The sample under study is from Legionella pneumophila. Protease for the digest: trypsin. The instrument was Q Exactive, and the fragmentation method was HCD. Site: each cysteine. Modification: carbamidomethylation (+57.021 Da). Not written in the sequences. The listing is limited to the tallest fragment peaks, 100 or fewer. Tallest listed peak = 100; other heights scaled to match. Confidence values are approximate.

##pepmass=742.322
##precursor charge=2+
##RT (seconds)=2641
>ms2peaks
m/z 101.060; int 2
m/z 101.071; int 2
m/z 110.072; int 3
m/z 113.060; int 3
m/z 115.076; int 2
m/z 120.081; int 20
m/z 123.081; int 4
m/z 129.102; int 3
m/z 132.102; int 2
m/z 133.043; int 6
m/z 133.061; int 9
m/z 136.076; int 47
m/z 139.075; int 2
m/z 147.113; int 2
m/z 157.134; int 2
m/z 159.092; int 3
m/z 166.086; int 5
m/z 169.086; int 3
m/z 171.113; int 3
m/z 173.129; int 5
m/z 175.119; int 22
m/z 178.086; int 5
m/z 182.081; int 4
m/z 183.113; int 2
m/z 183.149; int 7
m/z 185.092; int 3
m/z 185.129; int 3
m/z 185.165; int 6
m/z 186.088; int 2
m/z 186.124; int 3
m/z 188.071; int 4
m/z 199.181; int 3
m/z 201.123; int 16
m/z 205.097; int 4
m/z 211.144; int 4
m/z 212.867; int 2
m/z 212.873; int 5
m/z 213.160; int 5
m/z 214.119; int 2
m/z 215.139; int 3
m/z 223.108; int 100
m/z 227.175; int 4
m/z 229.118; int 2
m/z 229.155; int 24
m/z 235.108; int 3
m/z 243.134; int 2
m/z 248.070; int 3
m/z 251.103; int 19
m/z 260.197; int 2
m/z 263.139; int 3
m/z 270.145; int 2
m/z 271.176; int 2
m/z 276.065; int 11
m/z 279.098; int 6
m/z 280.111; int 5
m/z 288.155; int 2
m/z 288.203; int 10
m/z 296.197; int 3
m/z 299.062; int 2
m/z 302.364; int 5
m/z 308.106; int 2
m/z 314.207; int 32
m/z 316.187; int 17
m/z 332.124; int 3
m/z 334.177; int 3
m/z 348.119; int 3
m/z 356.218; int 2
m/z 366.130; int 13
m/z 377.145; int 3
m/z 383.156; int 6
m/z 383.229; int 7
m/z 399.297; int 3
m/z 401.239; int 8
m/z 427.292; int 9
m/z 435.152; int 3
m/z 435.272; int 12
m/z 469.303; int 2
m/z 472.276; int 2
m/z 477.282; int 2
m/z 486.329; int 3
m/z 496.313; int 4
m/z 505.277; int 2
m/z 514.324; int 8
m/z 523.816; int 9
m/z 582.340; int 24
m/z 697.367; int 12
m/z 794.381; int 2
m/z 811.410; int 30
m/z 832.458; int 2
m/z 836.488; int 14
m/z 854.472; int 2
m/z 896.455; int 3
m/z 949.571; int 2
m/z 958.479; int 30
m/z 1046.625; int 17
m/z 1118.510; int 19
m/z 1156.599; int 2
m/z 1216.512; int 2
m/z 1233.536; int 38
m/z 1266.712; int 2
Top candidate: SYDCFNDFFIR (confidence 0.99)
Molecular formula: C68H90N16O20S | Intensity explained: 55% | Bonds covered: 9 of 10 | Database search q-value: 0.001 | Source protein: Phosphatidylserine decarboxylase proenzyme (psd, Q5ZRA9) | Location: 60-70 | Taxon: Legionella pneumophila | Precursor neutral mass: 1482.629 Da
Marked peaks: [(120.081, "imm F"), (133.043, "imm C(cam)"), (136.076, "imm Y"), (175.119, "y1"), (223.108, "a2"), (248.070, "int. DC-CO"), (251.103, "b2"), (271.176, "y2-NH3"), (276.065, "int. DC"), (279.098, "int. YD"), (280.111, "int. CF-CO"), (288.203, "y2"), (308.106, "int. CF"), (348.119, "b3-H2O"), (366.130, "b3"), (377.145, "int. FND"), (435.272, "y3"), (582.340, "y4"), (697.367, "y5"), (794.381, "y6-NH3"), (811.410, "y6"), (958.479, "y7"), (1118.510, "y8"), (1216.512, "y9-NH3"), (1233.536, "y9")]